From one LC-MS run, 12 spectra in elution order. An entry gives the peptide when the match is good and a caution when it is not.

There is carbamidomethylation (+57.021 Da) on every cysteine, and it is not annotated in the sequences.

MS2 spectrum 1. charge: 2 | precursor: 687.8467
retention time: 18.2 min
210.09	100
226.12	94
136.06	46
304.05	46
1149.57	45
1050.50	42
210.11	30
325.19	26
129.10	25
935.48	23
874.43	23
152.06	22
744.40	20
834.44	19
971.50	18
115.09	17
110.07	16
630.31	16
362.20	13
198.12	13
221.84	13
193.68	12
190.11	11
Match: PQVDTSNLSASQK (90%)
Error: +0.1 ppm | Backbone bonds with an ion: 5 of 12 | Protein's organism: Toxoplasma gondii
Fragment ions: b2 226.12 | y11 1149.57 | y10 1050.50 | b3 325.19 | y1-H2O 129.10 | y9 935.48 | y8 834.44 | y12-H2O++ 630.31 | y3 362.20 | a2 198.12

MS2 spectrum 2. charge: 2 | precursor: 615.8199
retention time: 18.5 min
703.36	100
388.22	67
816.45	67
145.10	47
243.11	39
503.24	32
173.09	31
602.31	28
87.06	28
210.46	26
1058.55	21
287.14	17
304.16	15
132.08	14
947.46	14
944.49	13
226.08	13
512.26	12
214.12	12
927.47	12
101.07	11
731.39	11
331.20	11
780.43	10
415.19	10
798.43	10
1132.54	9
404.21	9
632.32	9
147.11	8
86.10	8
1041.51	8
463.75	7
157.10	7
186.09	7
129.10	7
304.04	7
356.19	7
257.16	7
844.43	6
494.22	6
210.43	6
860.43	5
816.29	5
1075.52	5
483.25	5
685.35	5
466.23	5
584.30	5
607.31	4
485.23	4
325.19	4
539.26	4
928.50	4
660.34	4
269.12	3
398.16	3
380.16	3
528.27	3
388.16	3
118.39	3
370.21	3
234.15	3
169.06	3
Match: TANQLTVDGPSK (99%)
Error: +0.1 ppm | Backbone bonds with an ion: 10 of 11 | Protein's organism: Toxoplasma gondii
Fragment ions: y7 703.36 | y4 388.22 | y8 816.45 | a2 145.10 | internal-NQ 243.11 | y5 503.24 | b2 173.09 | y6 602.31 | Imm-N 87.06 | y10 1058.55 | b3 287.14 | y9 944.49 | y9-NH3 927.47 | Imm-Q 101.07 | y3 331.20 | b4 415.19 | y8-H2O 798.43 | y1 147.11 | Imm-L/I 86.10 | y10-NH3 1041.51 | y9-H2O++ 463.75 | internal-AN 186.09 | y1-H2O 129.10 | internal-NQL 356.19 | y7-H2O 685.35 | y6-H2O 584.30 | prec-NH3++ 607.31 | y5-H2O 485.23 | b3-H2O 269.12 | b4-NH3 398.16 | b5 528.27 | y4-H2O 370.21 | y2 234.15

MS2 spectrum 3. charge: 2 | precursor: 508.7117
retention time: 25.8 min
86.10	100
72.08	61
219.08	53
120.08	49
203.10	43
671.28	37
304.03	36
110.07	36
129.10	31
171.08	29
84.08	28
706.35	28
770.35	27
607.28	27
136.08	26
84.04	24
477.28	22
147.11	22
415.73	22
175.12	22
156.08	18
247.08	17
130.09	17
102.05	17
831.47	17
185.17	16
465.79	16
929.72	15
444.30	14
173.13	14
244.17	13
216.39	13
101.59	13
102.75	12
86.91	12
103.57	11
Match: DMVDM[+15.9949]AYR (55%); something else (45%)
Fragment ions: Imm-V 72.08 | a2 219.08 | y5 671.28 | y6-CH4SO 706.35 | y6 770.35 | Imm-Y 136.08 | y1 175.12 | b2 247.08

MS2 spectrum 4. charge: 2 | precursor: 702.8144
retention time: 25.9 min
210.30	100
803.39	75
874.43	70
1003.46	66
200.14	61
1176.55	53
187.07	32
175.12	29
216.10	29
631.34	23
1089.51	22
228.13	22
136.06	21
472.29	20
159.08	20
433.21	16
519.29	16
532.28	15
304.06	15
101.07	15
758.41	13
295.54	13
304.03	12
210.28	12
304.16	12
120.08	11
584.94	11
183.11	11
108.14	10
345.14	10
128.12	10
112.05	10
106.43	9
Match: DASQEAGDVVEER (99%)
Error: -1.6 ppm | Backbone bonds with an ion: 9 of 12
Fragment ions: y7 803.39 | y8 874.43 | y9 1003.46 | b2 187.07 | y1 175.12 | internal-SQ 216.10 | y5 631.34 | a2 159.08 | y3 433.21 | y4 532.28 | Imm-Q 101.07 | y2 304.16 | internal-SQE 345.14

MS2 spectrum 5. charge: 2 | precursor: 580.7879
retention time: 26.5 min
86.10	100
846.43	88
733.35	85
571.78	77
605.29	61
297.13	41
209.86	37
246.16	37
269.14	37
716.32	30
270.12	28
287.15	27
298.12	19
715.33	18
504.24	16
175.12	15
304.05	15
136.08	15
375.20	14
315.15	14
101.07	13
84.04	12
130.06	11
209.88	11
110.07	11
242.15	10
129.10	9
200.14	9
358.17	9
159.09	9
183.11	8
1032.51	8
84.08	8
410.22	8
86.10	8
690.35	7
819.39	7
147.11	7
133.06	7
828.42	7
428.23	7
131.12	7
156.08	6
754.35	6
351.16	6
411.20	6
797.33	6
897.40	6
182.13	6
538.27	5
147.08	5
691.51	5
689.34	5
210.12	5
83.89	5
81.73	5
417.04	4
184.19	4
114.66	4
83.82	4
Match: QWIQTEEAR (99%)
Error: -0.8 ppm | Backbone bonds with an ion: 8 of 8 | Protein's organism: Toxoplasma gondii
Fragment ions: Imm-L/I 86.10 | y7 846.43 | y6 733.35 | prec-H2O++ 571.78 | y5 605.29 | b2-H2O 297.13 | y2 246.16 | y6-NH3 716.32 | a2 287.15 | b2-NH3 298.12 | y6-H2O 715.33 | y4 504.24 | y1 175.12 | y3 375.20 | b2 315.15 | a1 101.07 | Imm-E-H2O 84.04 | internal-IQ 242.15 | y3-NH3 358.17 | Imm-W 159.09 | y8 1032.51 | b3-H2O 410.22 | y7-H2O 828.42 | b3 428.23 | b3-NH3 411.20 | b7-H2O 897.40

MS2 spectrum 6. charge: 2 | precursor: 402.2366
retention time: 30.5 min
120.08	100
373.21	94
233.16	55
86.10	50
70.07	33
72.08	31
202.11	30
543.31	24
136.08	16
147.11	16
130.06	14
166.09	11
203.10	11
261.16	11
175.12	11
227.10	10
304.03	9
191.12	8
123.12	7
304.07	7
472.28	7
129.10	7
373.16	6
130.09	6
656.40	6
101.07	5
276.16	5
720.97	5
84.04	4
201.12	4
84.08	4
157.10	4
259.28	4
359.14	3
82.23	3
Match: FLAVPEK (99%)
Error: -0.3 ppm | Backbone bonds with an ion: 6 of 6 | Protein's organism: Bos taurus
Fragment ions: Imm-F 120.08 | y3 373.21 | a2 233.16 | Imm-L/I 86.10 | Imm-P 70.07 | Imm-V 72.08 | y5 543.31 | y1 147.11 | b2 261.16 | internal-PE 227.10 | y4 472.28 | y1-H2O 129.10 | y1-NH3 130.09 | y6 656.40 | y2 276.16 | Imm-E-H2O 84.04 | Imm-K-NH3 84.08

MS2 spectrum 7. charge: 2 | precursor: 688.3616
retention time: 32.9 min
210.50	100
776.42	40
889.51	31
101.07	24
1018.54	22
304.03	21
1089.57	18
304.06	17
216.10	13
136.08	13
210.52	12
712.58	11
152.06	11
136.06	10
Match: ASQAEISSLQSVR (90%)
Error: -1.2 ppm | Backbone bonds with an ion: 4 of 12
Fragment ions: y7 776.42 | y8 889.51 | Imm-Q 101.07 | y9 1018.54 | y10 1089.57

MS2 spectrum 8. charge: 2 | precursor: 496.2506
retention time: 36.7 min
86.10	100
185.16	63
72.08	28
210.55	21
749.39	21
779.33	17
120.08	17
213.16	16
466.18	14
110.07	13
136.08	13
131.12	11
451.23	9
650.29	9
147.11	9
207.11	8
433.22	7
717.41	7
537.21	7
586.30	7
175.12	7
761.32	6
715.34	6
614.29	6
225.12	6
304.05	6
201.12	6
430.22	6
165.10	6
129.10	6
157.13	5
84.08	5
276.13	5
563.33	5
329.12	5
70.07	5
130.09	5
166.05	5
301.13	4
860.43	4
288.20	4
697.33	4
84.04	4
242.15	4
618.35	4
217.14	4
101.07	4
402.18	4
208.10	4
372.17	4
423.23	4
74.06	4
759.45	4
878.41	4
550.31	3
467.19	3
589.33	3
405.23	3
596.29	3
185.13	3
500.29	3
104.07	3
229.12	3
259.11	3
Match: LVELAHYM[+15.9949] (99%)
Error: +2.2 ppm | Backbone bonds with an ion: 7 of 7 | Protein's organism: Toxoplasma gondii
Fragment ions: Imm-L/I 86.10 | a2 185.16 | Imm-V 72.08 | y6 779.33 | b2 213.16 | y3 466.18 | Imm-H 110.07 | Imm-Y 136.08 | internal-ELAH 451.23 | y5 650.29 | y4 537.21 | y5-CH4SO 586.30 | y6-H2O 761.32 | y6-CH4SO 715.34 | internal-VE-CO 201.12 | y2 329.12 | y1 166.05 | internal-HY 301.13 | Imm-E-H2O 84.04 | y3-CH4SO 402.18 | internal-AHY 372.17 | y7 878.41 | internal-VE 229.12

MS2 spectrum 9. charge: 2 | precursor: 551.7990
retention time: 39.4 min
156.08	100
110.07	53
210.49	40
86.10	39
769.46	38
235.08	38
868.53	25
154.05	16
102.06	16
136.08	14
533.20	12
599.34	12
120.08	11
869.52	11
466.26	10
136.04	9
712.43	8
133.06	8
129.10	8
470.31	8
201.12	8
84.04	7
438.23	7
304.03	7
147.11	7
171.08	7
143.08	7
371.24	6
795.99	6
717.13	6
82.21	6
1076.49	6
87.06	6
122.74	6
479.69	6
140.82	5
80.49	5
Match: SM[+15.9949]VGIEVPVR (99%)
Error: -1.6 ppm | Backbone bonds with an ion: 6 of 9 | Protein's organism: Toxoplasma gondii
Fragment ions: Imm-L/I 86.10 | y7 769.46 | b2 235.08 | y8 868.53 | Imm-E 102.06 | y5 599.34 | y6 712.43 | y4 470.31 | Imm-E-H2O 84.04 | b2-CH4SO 171.08 | y3 371.24

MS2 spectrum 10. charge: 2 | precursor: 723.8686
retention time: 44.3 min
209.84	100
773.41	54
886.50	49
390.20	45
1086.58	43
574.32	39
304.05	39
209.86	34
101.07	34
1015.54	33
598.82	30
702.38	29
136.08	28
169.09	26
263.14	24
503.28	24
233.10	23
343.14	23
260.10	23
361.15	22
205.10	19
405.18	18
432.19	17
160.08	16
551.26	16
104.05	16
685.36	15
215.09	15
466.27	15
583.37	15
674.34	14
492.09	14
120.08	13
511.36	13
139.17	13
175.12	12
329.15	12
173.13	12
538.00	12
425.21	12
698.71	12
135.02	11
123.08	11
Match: MTQAELAQAINEK (99%)
Error: +2.9 ppm | Backbone bonds with an ion: 9 of 12 | Protein's organism: Toxoplasma gondii
Fragment ions: y7 773.41 | y8 886.50 | y3 390.20 | y10 1086.58 | y5 574.32 | Imm-Q 101.07 | y9 1015.54 | y11-H2O++ 598.82 | y6 702.38 | y4 503.28 | b2 233.10 | b3-H2O 343.14 | b3 361.15 | a2 205.10 | b4 432.19 | Imm-M 104.05 | y6-NH3 685.36 | b2-H2O 215.09 | internal-QAE 329.15

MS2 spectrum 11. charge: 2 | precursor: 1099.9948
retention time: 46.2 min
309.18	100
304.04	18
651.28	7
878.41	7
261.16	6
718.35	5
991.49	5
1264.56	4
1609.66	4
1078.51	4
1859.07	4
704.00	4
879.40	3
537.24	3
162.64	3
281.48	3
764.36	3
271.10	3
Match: FLSGGQSEEDASLNLNEM[+15.9949]NK (90%)
Error: -2.1 ppm | Backbone bonds with an ion: 8 of 19 | Protein's organism: Toxoplasma gondii
Fragment ions: y5 651.28 | y7 878.41 | b2 261.16 | y8 991.49 | y11 1264.56 | y9 1078.51 | y4 537.24 | y6 764.36

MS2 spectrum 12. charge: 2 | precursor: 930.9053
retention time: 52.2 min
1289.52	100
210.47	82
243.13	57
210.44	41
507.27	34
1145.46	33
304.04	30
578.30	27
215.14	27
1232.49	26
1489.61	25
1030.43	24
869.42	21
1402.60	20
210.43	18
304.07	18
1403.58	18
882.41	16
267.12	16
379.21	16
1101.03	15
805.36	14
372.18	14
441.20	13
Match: IEESLGSDCQ[+0.9840]YAGAGFR (95%)
Error: -1.9 ppm | Backbone bonds with an ion: 10 of 16 | Protein's organism: Toxoplasma gondii
Fragment ions: y12 1289.52 | b2 243.13 | y5 507.27 | y10 1145.46 | y6 578.30 | a2 215.14 | y11 1232.49 | y14 1489.61 | y9 1030.43 | y13 1402.60 | y3 379.21 | b3 372.18 | b4-H2O 441.20

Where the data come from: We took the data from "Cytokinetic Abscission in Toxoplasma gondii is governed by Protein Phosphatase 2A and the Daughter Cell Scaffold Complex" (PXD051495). Sample source (organism): Toxoplasma gondii. Digested with trypsin. Instrument of acquisition: Q Exactive HF.